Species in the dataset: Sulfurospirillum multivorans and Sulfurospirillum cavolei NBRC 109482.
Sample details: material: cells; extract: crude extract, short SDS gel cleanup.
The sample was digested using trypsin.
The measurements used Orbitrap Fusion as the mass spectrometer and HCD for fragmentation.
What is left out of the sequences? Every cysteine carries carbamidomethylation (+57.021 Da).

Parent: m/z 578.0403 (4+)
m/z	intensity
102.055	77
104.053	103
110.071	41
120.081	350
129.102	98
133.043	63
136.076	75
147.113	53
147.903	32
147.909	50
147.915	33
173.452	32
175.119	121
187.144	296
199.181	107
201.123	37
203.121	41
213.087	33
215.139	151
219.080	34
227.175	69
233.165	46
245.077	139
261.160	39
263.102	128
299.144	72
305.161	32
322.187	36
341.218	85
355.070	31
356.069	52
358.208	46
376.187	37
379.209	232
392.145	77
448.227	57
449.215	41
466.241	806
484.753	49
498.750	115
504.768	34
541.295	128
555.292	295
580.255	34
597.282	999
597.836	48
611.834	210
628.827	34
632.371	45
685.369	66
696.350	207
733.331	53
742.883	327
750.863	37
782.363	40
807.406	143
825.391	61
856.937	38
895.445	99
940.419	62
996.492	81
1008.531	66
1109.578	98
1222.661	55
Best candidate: TLCDKHGALLIFDEVMSGFR (confidence 99%)
Chemical formula: C102H161N27O30S2 | Calculated mass: 2308.1344 Da | From protein: Glutamate-1-semialdehyde 2,1-aminomutase (hemL, A0AA86ALB2) | Location: 226-245 | Taxon: Sulfurospirillum multivorans | Measured neutral mass: 2308.132 Da | Order taken from the database: T1-L2, C3-L9
Ions assigned:
y(5) 597.282
y(4) 466.241
imm(F) 120.081
b(13)²⁺ 742.883
a(2) 187.144
b(10)²⁺ 555.292
y(3) 379.209
b(11)²⁺ 611.834
y(6) 696.350
b(2) 215.139
b(14)²⁺ 807.406
int DE 245.077
int FD 263.102
y(1) 175.119
b(9)²⁺ 498.750
int LL-CO 199.181
imm(M) 104.053
b(10) 1109.578
b(9) 996.492
int FDE 392.145
imm(E) 102.055
y(5)²⁺ 299.144
int LL 227.175
b(12)²⁺ 685.369
imm(C(cam)) 133.043
y(8) 940.419
y(7) 825.391
y(4)-H2O 448.227
b(11) 1222.661
int IF-CO 233.165
imm(H) 110.071
y(4)-NH3 449.215
int IF 261.160
b(15)²⁺ 856.937
int IFD 376.187
y(2) 322.187
y(5)-NH3 580.255
int MS 219.080
y(2)-NH3 305.161